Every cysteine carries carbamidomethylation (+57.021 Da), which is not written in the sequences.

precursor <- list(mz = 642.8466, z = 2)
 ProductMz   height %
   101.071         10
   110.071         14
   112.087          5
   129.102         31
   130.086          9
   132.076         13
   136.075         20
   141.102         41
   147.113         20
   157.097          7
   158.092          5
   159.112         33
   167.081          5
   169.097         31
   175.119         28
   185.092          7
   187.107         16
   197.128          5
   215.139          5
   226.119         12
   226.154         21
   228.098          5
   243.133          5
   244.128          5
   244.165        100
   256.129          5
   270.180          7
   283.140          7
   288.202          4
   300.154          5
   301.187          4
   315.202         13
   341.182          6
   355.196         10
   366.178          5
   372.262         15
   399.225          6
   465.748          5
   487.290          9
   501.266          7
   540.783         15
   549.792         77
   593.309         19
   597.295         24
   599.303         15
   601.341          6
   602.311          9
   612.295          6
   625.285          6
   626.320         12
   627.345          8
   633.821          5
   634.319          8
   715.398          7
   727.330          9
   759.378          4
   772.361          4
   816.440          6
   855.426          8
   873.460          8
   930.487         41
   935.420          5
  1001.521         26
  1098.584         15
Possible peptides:
1. VSPAGGTLDDKPK	0.90
PTMs: none; Share of listed intensity explained: 66%; Bond coverage: 12 of 12; Protein's organism: Homo sapiens; Order taken from the database: none
Assignments:
244.165  y2
549.792  y11^2+
930.487  y9
159.112  a2
169.097  b2-H2O
129.102  y1-H2O
1001.521  y10
226.154  y2-H2O
147.113  y1
593.309  y12^2+
187.107  b2
540.783  y11-H2O^2+
372.262  y3
1098.584  y11
226.119  int(PAG)
355.196  b4
487.290  y4
602.311  y5
130.086  y1-NH3
873.460  y8
157.097  int(SP-CO)
283.140  int(PAGG)
185.092  int(SP)
501.266  y10^2+
715.398  y6
816.440  y7
341.182  int(DKP)
215.139  int(TL)
465.748  y9^2+
244.128  int(DK)
197.128  int(TL-H2O)
256.129  int(SPA)
167.081  int(SP-H2O)

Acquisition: Species sampled: Homo sapiens. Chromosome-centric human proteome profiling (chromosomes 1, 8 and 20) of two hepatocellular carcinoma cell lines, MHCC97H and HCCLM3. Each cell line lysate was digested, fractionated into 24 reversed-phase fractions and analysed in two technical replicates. The sample: run type: fraction series; strain: MHCC97H; material: cells; health: hepatocellular carcinoma; method: Q Exactive, data-dependent LC-MS/MS. Fragmentation by HCD.